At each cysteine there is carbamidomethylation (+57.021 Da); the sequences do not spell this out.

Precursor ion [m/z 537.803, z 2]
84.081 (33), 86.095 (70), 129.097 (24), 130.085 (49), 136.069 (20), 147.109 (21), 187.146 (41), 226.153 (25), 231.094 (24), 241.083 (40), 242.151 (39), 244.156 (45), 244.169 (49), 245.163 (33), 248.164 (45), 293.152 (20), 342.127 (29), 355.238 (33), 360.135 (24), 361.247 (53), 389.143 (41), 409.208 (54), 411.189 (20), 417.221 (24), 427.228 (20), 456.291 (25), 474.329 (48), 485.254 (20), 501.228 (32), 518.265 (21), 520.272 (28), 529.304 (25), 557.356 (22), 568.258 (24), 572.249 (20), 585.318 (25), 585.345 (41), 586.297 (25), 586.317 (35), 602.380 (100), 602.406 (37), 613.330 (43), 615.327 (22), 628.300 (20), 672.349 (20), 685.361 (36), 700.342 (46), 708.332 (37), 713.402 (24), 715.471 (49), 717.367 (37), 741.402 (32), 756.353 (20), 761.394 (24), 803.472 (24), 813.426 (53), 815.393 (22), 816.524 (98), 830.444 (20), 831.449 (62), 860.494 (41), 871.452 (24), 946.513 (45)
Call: EETIQIITK
Confidence in the match: 99%
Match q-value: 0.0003
Taxon: Homo sapiens
Measured neutral mass: 1073.591 Da
Assigned peaks:
84.081: immonium K-NH3
86.095: immonium L/I
130.085: y1-NH3
231.094: a2
241.083: b2-H2O
248.164: y2
342.127: b3-H2O
360.135: b3
361.247: y3
474.329: y4
602.380: y5
715.471: y6
816.524: y7

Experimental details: Organism of origin: Homo sapiens. Digestion: trypsin. Instrument = TripleTOF 5600.